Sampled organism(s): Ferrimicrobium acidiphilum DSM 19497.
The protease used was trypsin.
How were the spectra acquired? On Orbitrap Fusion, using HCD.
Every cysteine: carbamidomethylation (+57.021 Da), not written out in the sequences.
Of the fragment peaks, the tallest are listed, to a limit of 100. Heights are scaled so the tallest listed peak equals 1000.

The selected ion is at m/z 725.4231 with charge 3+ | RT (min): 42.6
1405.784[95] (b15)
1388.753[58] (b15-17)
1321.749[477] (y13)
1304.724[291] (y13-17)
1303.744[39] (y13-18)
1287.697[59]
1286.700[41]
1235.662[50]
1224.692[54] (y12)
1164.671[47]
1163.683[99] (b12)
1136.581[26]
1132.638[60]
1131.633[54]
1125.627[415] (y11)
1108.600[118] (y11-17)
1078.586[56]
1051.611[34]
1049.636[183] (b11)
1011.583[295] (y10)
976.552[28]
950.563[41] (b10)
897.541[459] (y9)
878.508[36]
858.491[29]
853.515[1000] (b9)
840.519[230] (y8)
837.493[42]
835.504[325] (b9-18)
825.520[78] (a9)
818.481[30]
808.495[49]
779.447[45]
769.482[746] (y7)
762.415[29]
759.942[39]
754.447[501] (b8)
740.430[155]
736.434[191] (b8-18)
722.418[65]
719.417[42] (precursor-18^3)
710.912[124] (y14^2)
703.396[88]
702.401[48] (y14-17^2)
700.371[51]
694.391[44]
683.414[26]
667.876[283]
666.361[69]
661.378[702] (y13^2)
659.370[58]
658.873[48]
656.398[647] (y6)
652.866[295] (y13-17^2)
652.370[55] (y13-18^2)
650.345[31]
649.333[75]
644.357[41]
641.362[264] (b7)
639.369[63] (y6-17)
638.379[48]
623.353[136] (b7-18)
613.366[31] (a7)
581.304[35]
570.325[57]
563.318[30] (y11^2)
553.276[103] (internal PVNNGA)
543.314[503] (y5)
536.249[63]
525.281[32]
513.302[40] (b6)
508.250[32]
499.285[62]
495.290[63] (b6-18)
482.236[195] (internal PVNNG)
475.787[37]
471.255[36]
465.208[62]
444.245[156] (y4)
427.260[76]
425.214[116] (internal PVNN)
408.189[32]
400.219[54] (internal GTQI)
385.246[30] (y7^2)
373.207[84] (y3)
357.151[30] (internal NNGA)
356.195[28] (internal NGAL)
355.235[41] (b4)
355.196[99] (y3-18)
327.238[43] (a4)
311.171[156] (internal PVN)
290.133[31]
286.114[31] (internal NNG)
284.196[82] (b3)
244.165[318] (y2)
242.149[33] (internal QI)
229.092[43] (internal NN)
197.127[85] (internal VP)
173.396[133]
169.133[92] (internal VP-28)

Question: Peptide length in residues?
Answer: Length: 22 residues.

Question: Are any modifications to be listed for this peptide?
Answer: No, there is none to report.

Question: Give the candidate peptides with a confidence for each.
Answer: LGLAGTQIVPVNNGALIVAEPK, 99%

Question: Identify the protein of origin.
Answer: Uncharacterized protein (FEAC_30370, A0A0D8FPM5), residues 397 to 418.

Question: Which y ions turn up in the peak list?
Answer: y2, y3, y4, y5, y6, y7, y8, y9, y10, y11, y12, y13 and y14.

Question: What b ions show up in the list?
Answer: b3, b4, b6, b7, b8, b9, b10, b11, b12 and b15.